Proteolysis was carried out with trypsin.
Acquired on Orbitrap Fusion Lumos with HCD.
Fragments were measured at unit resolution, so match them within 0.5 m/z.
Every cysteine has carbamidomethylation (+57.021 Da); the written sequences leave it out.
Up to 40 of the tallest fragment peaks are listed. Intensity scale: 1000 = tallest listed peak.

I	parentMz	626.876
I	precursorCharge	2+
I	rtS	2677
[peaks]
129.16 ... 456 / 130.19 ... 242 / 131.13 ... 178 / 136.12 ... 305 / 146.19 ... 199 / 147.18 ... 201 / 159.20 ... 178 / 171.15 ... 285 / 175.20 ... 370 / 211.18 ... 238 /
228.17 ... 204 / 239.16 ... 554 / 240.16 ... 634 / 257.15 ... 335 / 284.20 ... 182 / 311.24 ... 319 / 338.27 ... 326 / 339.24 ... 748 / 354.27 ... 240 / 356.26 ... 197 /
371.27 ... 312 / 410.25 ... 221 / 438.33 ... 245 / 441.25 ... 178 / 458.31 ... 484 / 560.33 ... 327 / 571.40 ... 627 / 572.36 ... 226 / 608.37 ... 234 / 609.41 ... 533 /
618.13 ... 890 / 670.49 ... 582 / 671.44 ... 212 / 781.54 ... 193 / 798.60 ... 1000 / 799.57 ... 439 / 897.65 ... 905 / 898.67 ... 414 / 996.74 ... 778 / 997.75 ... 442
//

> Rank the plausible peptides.
QQVVQVLSPVR
Match confidence: 0.99

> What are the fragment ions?
175.20  y1
239.16  b2-18
240.16  b2-17
257.15  b2
338.27  b3-18
339.24  b3-17
354.27  y3-17
356.26  b3
371.27  y3
438.33  b4-17
441.25  y4-17
458.31  y4
571.40  y5
572.36  y5+i
618.13  precursor-18(2+)
670.49  y6
671.44  y6+i
781.54  y7-17
798.60  y7
799.57  y7+i
897.65  y8
898.67  y8+i
996.74  y9
997.75  y9+i

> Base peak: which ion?
m/z 798.60 is assigned as y7, that is, the last 7 residues (QVLSPVR), charge 1+.

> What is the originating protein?
Uncharacterized protein (Tb11.02.0800, Q386I2), residues 1389 to 1399.